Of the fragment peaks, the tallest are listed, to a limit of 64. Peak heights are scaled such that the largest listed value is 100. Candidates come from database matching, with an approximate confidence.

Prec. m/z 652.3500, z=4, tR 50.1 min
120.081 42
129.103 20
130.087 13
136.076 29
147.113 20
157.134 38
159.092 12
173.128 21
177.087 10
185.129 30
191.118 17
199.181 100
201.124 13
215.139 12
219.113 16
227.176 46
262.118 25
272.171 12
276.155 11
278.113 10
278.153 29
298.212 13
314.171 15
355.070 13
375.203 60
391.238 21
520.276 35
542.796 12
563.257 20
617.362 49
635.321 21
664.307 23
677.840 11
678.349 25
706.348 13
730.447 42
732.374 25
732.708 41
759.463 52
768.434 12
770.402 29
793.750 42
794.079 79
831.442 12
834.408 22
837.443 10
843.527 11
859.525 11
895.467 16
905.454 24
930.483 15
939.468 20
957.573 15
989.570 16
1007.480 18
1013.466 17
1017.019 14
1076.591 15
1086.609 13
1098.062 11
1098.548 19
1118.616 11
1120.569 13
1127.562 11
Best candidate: LLALYN(deam)QGHIKPHIDSVWPFEK, probability 0.65; else LLALYNQ(deam)GHIKPHIDSVWPFEK, probability 0.35
Same sequence; the site is what is uncertain.
Protein match: Synaptic vesicle membrane protein VAT-1 homolog (VAT1, Q99536)
Protein positions: 345-366
Protein's organism: Homo sapiens
Neutral mass: 2605.371 Da
Peak identities under the best match:
120.081 42 imm(F)
129.103 20 y1-H2O
130.087 13 y1-NH3
136.076 29 imm(Y)
147.113 20 y1
157.134 38 internal LA-CO
159.092 12 imm(W)
173.128 21 unassigned
177.087 10 unassigned
185.129 30 internal LA
191.118 17 unassigned
199.181 100 a2
201.124 13 unassigned
215.139 12 unassigned
219.113 16 unassigned
227.176 46 b2
262.118 25 unassigned
272.171 12 unassigned
276.155 11 y2
278.113 10 unassigned
278.153 29 unassigned
298.212 13 b3
314.171 15 unassigned
355.070 13 unassigned
375.203 60 unassigned
391.238 21 unassigned
520.276 35 y4
542.796 12 unassigned
563.257 20 unassigned
617.362 49 unassigned
635.321 21 unassigned
664.307 23 unassigned
677.840 11 y11²⁺
678.349 25 y17³⁺
706.348 13 y5
730.447 42 unassigned
732.374 25 unassigned
732.708 41 y18³⁺
759.463 52 unassigned
768.434 12 unassigned
770.402 29 y19³⁺
793.750 42 unassigned
794.079 79 y20³⁺
831.442 12 unassigned
834.408 22 unassigned
837.443 10 unassigned
843.527 11 unassigned
859.525 11 unassigned
895.467 16 y15²⁺
905.454 24 unassigned
930.483 15 unassigned
939.468 20 unassigned
957.573 15 unassigned
989.570 16 unassigned
1007.480 18 y8
1013.466 17 unassigned
1017.019 14 y17²⁺
1076.591 15 unassigned
1086.609 13 unassigned
1098.062 11 unassigned
1098.548 19 y18²⁺
1118.616 11 unassigned
1120.569 13 y9
1127.562 11 unassigned

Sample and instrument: Material from Homo sapiens was analysed. Protease for the digest: trypsin. Fragmentation was carried out by HCD.